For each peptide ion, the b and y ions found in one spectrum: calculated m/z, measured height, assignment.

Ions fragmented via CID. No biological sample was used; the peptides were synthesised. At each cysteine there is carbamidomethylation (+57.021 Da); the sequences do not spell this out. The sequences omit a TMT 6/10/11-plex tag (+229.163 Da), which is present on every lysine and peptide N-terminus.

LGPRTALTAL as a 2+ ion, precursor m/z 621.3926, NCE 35
  [203.139, 2] = y2+
  [304.187, 1] = y3+
  [343.254, 13] = b1+
  [377.742, 5] = b5++
  [400.276, 7] = b2+
  [413.261, 5] = b6++
  [469.803, 11] = b7++
  [488.308, 1] = y5+
  [497.328, 7] = b3+
  [520.327, 53] = b8++
  [555.845, 100] = b9++
  [589.356, 2] = y6+
  [653.430, 2] = b4+
  [825.514, 4] = b6+
  [842.509, 10] = y8+
  [899.531, 38] = y9+
  [938.598, 15] = b7+
  [1039.646, 12] = b8+
  [1110.683, 7] = b9+

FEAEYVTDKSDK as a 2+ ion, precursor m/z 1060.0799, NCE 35
  [376.276, 33] = y1+
  [377.239, 12] = b1+
  [491.303, 3] = y2+
  [506.281, 20] = b2+
  [576.337, 3] = y6++
  [577.318, 11] = b3+
  [578.335, 10] = y3+
  [625.871, 1] = y7++
  [706.361, 39] = b4+
  [707.403, 15] = y8++
  [771.416, 6] = b9++
  [807.443, 7] = y10++
  [814.932, 2] = b10++
  [869.424, 36] = b5+
  [872.446, 50] = b11++
  [935.593, 100] = y4+
  [968.493, 28] = b6+
  [1050.620, 9] = y5+
  [1069.540, 4] = b7+
  [1151.667, 28] = y6+
  [1184.567, 82] = b8+
  [1250.736, 18] = y7+
  [1413.799, 18] = y8+
  [1541.825, 6] = b9+
  [1542.842, 9] = y9+
  [1613.879, 11] = y10+
  [1628.857, 2] = b10+
  [1742.921, 8] = y11+
  [1743.884, 42] = b11+

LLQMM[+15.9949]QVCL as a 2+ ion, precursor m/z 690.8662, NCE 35
  [292.133, 41] = y2+
  [343.254, 14] = b1+
  [391.201, 16] = y3+
  [456.338, 14] = b2+
  [519.260, 16] = y4+
  [584.397, 12] = b3+
  [666.295, 8] = y5+
  [797.335, 6] = y6+
  [862.473, 12] = b5+
  [925.394, 8] = y7+
  [990.531, 35] = b6+
  [1038.478, 14] = y8+
  [1089.600, 100] = b7+
  [1249.630, 2] = b8+

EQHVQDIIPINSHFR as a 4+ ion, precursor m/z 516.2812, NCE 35
  [175.119, 1] = y1+
  [182.764, 2] = y4+++
  [230.127, 4] = y3++
  [273.643, 2] = y4++
  [312.669, 11] = b3++
  [322.187, 8] = y2+
  [330.664, 5] = y5++
  [359.213, 9] = b1+
  [362.203, 11] = b4++
  [426.232, 12] = b5++
  [435.733, 30] = y7++
  [447.242, 1] = y11+++
  [459.246, 9] = y3+
  [480.265, 7] = y12+++
  [483.746, 32] = b6++
  [487.271, 5] = b2+
  [492.275, 6] = y8++
  [540.288, 41] = b7++
  [546.278, 13] = y4+
  [548.817, 2] = y9++
  [568.637, 5] = y14+++
  [580.979, 2] = b13+++
  [596.830, 100] = b8++
  [606.330, 8] = y10++
  [624.330, 16] = b3+
  [630.002, 1] = b14+++
  [645.356, 5] = b9++
  [660.321, 36] = y5+
  [670.359, 9] = y11++
  [701.898, 6] = b10++
  [719.894, 2] = y12++
  [723.399, 3] = b4+
  [758.920, 2] = b11++
  [773.405, 2] = y6+
  [802.436, 2] = b12++
  [852.452, 1] = y14++
  [870.458, 15] = y7+
  [1192.652, 2] = b8+

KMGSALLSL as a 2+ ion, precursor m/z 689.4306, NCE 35
  [219.134, 1] = y2+
  [431.765, 13] = b4++
  [445.302, 1] = y4+
  [467.283, 68] = b5++
  [523.825, 94] = b6++
  [580.367, 87] = b7++
  [587.428, 6] = b1+
  [623.883, 100] = b8++
  [660.393, 1] = y7+
  [718.469, 2] = b2+
  [775.490, 1] = b3+
  [791.433, 1] = y8+
  [862.522, 2] = b4+
  [933.559, 6] = b5+
  [1046.643, 9] = b6+
  [1159.727, 3] = b7+

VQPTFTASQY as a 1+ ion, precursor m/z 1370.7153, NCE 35
  [457.297, 36] = b2+
  [554.350, 2] = b3+
  [569.257, 2] = y5+
  [655.398, 19] = b4+
  [716.325, 5] = y6+
  [802.466, 41] = b5+
  [817.373, 1] = y7+
  [903.514, 52] = b6+
  [914.425, 27] = y8+
  [974.551, 69] = b7+
  [1042.484, 13] = y9+
  [1061.583, 55] = b8+
  [1189.641, 100] = b9+

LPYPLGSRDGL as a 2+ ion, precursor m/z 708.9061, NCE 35
  [343.254, 34] = b1+
  [440.307, 2] = b2+
  [557.335, 6] = b8++
  [603.370, 12] = b3+
  [604.305, 6] = y6+
  [614.848, 16] = b9++
  [643.359, 8] = b10++
  [813.507, 6] = b5+
  [814.442, 16] = y8+
  [870.529, 2] = b6+
  [957.561, 1] = b7+
  [977.505, 2] = y9+
  [1074.558, 100] = y10+

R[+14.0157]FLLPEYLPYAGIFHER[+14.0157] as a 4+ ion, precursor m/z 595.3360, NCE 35
  [189.135, 4] = y1+
  [228.122, 3] = y3++
  [301.656, 14] = y4++
  [318.177, 7] = y2+
  [330.723, 2] = b3++
  [358.198, 4] = y5++
  [368.526, 2] = y9+++
  [387.265, 18] = b4++
  [400.287, 1] = b1+
  [406.221, 1] = y10+++
  [422.227, 11] = y7++
  [435.792, 1] = b5++
  [455.236, 28] = y3+
  [460.575, 3] = y11+++
  [500.313, 17] = b6++
  [503.759, 6] = y8++
  [535.940, 15] = y13+++
  [547.355, 6] = b2+
  [552.285, 52] = y9++
  [573.635, 14] = y14+++
  [581.845, 86] = b7++
  [602.305, 38] = y4+
  [608.827, 1] = y10++
  [638.387, 89] = b8++
  [660.439, 2] = b3+
  [686.913, 11] = b9++
  [690.359, 2] = y11++
  [715.389, 8] = y5+
  [730.737, 9] = b16+++
  [754.880, 7] = y12++
  [768.445, 54] = b10++
  [772.410, 41] = y6+
  [773.523, 25] = b4+
  [803.963, 31] = b11++
  [832.474, 100] = b12++
  [843.447, 23] = y7+
  [889.016, 23] = b13++
  [962.550, 4] = b14++
  [999.619, 2] = b6+
  [1006.510, 6] = y8+
  [1103.563, 10] = y9+
  [1162.682, 2] = b7+
  [1275.766, 4] = b8+

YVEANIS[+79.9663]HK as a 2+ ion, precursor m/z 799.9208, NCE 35
  [376.276, 61] = y1+
  [393.234, 28] = b1+
  [397.212, 1] = y4++
  [454.234, 1] = y5++
  [489.752, 3] = y6++
  [492.302, 41] = b2+
  [513.335, 100] = y2+
  [554.273, 7] = y7++
  [603.808, 7] = y8++
  [612.287, 33] = b8++
  [621.345, 62] = b3+
  [680.333, 17] = y3+
  [692.382, 33] = b4+
  [806.425, 22] = b5+
  [907.460, 9] = y5+
  [919.509, 48] = b6+
  [978.497, 23] = y6+
  [1107.540, 10] = y7+
  [1206.608, 11] = y8+
  [1223.566, 6] = b8+

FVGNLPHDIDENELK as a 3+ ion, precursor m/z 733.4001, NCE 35
  [245.184, 2] = y2++
  [366.726, 2] = y4++
  [376.276, 29] = y1+
  [377.239, 10] = b1+
  [431.248, 1] = y5++
  [476.307, 10] = b2+
  [488.761, 4] = y6++
  [489.360, 45] = y2+
  [497.787, 26] = b7++
  [533.328, 7] = b3+
  [545.303, 1] = y7++
  [555.301, 78] = b8++
  [602.817, 14] = y8++
  [611.843, 30] = b9++
  [618.402, 22] = y3+
  [647.371, 73] = b4+
  [669.356, 99] = b10++
  [671.346, 15] = y9++
  [719.872, 14] = y10++
  [732.445, 3] = y4+
  [760.456, 100] = b5+
  [776.414, 9] = y11++
  [790.899, 29] = b12++
  [833.436, 6] = y12++
  [855.420, 48] = b13++
  [857.508, 7] = b6+
  [861.488, 38] = y5+
  [911.962, 20] = b14++
  [976.515, 62] = y6+
  [994.567, 7] = b7+
  [1089.599, 24] = y7+
  [1109.594, 3] = b8+
  [1204.626, 24] = y8+
  [1222.678, 2] = b9+
  [1337.705, 1] = b10+
  [1341.685, 5] = y9+
  [1438.738, 2] = y10+